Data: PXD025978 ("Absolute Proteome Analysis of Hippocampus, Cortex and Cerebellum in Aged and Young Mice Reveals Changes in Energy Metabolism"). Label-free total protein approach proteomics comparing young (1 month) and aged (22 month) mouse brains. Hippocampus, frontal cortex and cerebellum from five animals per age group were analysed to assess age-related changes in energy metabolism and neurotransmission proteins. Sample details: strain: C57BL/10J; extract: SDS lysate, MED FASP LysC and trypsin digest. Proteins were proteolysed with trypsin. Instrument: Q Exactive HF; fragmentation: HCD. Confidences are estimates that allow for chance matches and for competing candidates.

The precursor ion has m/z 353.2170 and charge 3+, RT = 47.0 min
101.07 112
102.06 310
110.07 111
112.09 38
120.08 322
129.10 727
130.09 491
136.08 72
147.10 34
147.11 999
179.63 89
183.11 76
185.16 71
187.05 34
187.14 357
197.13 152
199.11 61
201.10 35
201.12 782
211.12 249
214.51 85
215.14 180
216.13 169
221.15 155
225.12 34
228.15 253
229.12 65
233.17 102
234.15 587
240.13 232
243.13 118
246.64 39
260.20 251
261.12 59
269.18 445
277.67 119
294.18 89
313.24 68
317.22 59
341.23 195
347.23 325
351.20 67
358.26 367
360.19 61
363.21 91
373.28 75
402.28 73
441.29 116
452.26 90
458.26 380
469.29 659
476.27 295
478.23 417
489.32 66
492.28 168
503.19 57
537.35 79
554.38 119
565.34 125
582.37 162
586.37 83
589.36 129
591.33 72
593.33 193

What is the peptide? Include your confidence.
ARLQLELSK (prob. 99%)

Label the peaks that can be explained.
[(147.11, "y1"), (201.12, "int LS"), (129.10, "y1-H2O"), (469.29, "b4"), (234.15, "y2"), (130.09, "y1-NH3"), (458.26, "y4-H2O"), (347.23, "y3"), (102.06, "imm. E"), (476.27, "y4"), (228.15, "b2"), (211.12, "b2-NH3"), (341.23, "b3"), (215.14, "int LE-CO"), (216.13, "y2-H2O"), (582.37, "b5"), (589.36, "y5"), (565.34, "b5-NH3"), (243.13, "int LE"), (441.29, "a4"), (101.07, "imm. Q"), (452.26, "b4-NH3"), (183.11, "int LS-H2O"), (313.24, "a3"), (112.09, "imm. R-NH3"), (225.12, "int LE-H2O")]

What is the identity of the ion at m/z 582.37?
Ion b5 is the peak at m/z 582.37: the first 5 residues (ARLQL), charge 1+.

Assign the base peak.
That peak, m/z 147.11, is y1: the last residue (K), charge 1+.

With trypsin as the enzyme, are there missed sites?
Yes, 1; the enzyme did not cut after R2.